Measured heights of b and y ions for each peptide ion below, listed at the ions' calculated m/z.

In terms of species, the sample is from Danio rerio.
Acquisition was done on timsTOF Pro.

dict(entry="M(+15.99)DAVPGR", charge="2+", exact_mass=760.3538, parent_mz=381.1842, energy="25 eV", msms=[(329.193, 0.500, "y3"), (334.107, 0.797, "b3"), (428.262, 0.473, "y4"), (499.299, 1.000, "y5"), (614.326, 0.338, "y6")])

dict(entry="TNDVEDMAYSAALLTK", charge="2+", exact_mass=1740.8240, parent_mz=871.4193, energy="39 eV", msms=[(216.098, 0.436, "b2"), (248.160, 0.089, "y2"), (331.125, 1.000, "b3"), (361.245, 0.277, "y3"), (430.193, 0.366, "b4"), (474.329, 0.119, "y4"), (545.366, 0.535, "y5"), (559.236, 0.505, "b5"), (616.403, 0.426, "y6"), (674.263, 0.416, "b6"), (703.435, 0.861, "y7"), (805.303, 0.515, "b7"), (866.498, 0.653, "y8"), (876.340, 0.139, "b8"), (937.535, 0.495, "y9"), (1039.404, 0.366, "b9"), (1068.576, 0.238, "y10"), (1183.603, 0.119, "y11"), (1312.645, 0.396, "y12"), (1526.741, 0.099, "y14")])

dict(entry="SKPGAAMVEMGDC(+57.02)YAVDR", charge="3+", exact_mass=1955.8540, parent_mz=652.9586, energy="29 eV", msms=[(290.146, 0.292, "y2"), (389.214, 0.444, "y3"), (392.176, 0.708, "y6^2+"), (441.246, 0.431, "b5"), (460.251, 0.972, "y4"), (501.741, 0.708, "b10^2+"), (512.283, 0.556, "b6"), (543.721, 1.000, "y9^2+"), (623.315, 0.278, "y5"), (643.323, 0.778, "b7"), (742.392, 0.139, "b8"), (871.371, 0.639, "y16^2+"), (871.434, 0.431, "b9"), (955.394, 0.361, "y8"), (1086.434, 0.250, "y9"), (1174.523, 0.139, "b12")])

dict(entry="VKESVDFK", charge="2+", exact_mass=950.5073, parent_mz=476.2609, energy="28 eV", msms=[(228.171, 0.236, "b2"), (294.181, 1.000, "y2"), (357.213, 0.291, "b3"), (409.208, 0.412, "y3"), (444.245, 0.277, "b4"), (595.309, 0.351, "y5"), (658.341, 0.385, "b6"), (724.351, 0.277, "y6"), (852.446, 0.263, "y7")])

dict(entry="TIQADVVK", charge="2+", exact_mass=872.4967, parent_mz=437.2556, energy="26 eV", msms=[(215.139, 0.071, "b2"), (246.181, 0.402, "y2"), (343.198, 0.479, "b3"), (345.250, 0.355, "y3"), (414.235, 0.160, "b4"), (460.277, 0.260, "y4"), (531.314, 0.580, "y5"), (628.330, 0.112, "b6"), (659.372, 1.000, "y6"), (772.456, 0.266, "y7")])